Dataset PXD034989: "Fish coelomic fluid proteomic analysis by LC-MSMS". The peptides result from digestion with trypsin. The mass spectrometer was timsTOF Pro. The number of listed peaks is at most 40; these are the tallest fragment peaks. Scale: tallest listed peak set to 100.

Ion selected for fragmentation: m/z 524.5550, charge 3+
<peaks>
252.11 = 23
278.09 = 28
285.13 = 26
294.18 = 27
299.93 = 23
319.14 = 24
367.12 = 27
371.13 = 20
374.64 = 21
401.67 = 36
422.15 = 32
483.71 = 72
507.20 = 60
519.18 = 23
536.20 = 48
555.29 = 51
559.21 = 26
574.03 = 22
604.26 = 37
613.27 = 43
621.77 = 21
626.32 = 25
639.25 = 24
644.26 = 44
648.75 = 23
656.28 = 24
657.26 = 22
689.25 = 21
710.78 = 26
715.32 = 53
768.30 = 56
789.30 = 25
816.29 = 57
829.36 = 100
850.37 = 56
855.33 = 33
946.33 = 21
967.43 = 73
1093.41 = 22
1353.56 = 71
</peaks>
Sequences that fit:
#1 AEEEFHNC(+57.02)FNFK | confident
Molecular formula: C70H94N18O22S
Explained intensity: 31%
Bonds covered: 6 of 11
Protein: Alpha-2-macroglobulin-like (LOC113058413, A0A6P6LBR4)
Position in protein: 78-89
Residues whose order the peaks leave open: A1-E3, E4-F5, F9-N10, F11-K12
Marked peaks:
y2 294.18
y4 555.29
y5 715.32
y6 829.36
y7^2+ 483.71
y9^2+ 621.77
y10-H2O 1353.56
internal NC(+57.02)F 422.15
internal FHNC(+57.02) 559.21